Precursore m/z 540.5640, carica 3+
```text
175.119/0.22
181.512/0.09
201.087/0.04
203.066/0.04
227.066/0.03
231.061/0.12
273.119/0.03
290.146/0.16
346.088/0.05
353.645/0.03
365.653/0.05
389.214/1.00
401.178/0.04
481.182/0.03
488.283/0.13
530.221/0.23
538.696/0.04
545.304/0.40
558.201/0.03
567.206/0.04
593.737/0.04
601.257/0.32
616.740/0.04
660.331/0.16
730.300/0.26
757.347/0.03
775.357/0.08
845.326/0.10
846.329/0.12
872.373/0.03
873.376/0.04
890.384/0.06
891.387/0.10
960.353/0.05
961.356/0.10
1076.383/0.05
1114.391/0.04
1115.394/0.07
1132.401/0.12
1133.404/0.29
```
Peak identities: y1 = 175.12 | y2 = 290.15 | y3 = 389.21 | y4 = 488.28 | y5 = 545.30 | y6 = 660.33 | y7 = 775.36 | y8 = 890.38 | b3 = 401.18 | b4 = 530.22 | b5 = 601.26 | b6 = 730.30 | b6++ = 365.65 | b7 = 845.33 | b8 = 960.35 | b10 = 1132.40 | y2-NH3 = 273.12 | y7-H2O = 757.35 | y8-H2O = 872.37 | b10-H2O = 1114.39 | internal EA = 201.09 | internal DD-CO = 203.07 | internal DD = 231.06 | internal DDD = 346.09 | y8-H2O iso1 = 873.38
Interpretation: DREEAEDDDGVVDR (almost certain, 99%)
PTMs: none
Formula: C62H98N20O31
Calculated monoisotopic mass: 1618.6707 Da
Mass error: -0.3 ppm
Intensity explained: 77%
Backbone bonds with an ion: 11 of 13
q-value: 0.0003
From protein: Cyclic nucleotide-binding domain-containing protein (CHLRE_08g367950v5, A0A2K3DH11)
Neutral mass: 1618.670 Da
Order not fixed by the main ion series: D1-E3

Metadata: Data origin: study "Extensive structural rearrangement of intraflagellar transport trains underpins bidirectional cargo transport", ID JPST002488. The specimen is from Chlamydomonas reinhardtii. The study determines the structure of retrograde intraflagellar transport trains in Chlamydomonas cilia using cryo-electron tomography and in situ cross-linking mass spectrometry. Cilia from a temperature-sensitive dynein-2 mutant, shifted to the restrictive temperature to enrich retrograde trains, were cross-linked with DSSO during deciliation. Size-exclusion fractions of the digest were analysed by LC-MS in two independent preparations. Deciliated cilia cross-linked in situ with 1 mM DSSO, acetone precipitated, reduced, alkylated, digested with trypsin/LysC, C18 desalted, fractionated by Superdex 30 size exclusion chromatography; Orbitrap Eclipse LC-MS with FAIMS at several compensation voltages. Conditions of this sample: strain: CC-4422 (dhc1b-3, mt+); genotype: dhc1b-3 temperature-sensitive dynein-2 heavy chain mutant; material: cilia; treatment: 34 °C for 10 hours, in situ DSSO cross-linking; medium: Tris-acetate-phosphate (TAP); extract: DSSO cross-linked peptides, size exclusion chromatography fraction; fraction: SEC B12. The protease here was trypsin. Data were collected on Orbitrap Eclipse.